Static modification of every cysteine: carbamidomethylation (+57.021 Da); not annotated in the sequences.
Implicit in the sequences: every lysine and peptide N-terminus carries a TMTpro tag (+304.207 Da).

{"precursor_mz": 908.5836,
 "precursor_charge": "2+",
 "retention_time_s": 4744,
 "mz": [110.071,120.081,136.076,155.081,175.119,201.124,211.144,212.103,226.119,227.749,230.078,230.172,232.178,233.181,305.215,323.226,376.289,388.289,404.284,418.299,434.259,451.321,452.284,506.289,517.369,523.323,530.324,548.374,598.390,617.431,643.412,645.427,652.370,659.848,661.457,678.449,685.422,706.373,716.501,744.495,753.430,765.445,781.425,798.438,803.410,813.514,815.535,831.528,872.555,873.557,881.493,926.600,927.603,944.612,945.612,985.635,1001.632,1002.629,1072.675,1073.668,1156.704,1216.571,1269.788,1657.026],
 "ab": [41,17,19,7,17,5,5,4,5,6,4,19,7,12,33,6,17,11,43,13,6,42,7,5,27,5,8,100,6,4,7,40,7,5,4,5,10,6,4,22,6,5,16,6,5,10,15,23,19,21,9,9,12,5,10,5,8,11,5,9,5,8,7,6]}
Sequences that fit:
1) VLQVSIGPGLPK: high, 99%
Mods: only the fixed ones | Chemical formula: C72[13C]14H148N16[15N]4O21 | Mass error: +2.6 ppm | Bonds covered: 10 of 11 | Protein: Unconventional myosin-Ie (MYO1E, Q12965) | Location: 915-926 | Taxon: Homo sapiens | Residues the ladder does not order: P8-G9
Fragment matches:
| m/z | ion |
|---|---|
| 451.32 | y1 |
| 548.37 | y2 |
| 661.46 | y3 |
| 815.54 | y5 |
| 872.56 | y6 |
| 985.64 | y7 |
| 1072.68 | y8 |
| 404.28 | b1 |
| 517.37 | b2 |
| 645.43 | b3 |
| 744.50 | b4 |
| 831.53 | b5 |
| 944.61 | b6 |
| 1001.63 | b7 |
| 813.51 | b5-H2O |
| 926.60 | b6-H2O |
| 376.29 | a1 |
| 617.43 | a3 |
| 716.50 | a4 |
| 155.08 | internal GP |
| 201.12 | internal SI |
| 211.14 | internal LP |
| 212.10 | internal GPG |
| 305.22 | whole tag |

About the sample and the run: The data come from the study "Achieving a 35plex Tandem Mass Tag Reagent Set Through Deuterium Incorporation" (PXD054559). Sample origin: Homo sapiens. Recorded for this sample: material: cells. The peptides come from proteins digested with trypsin. Ion dissociation was performed by HCD.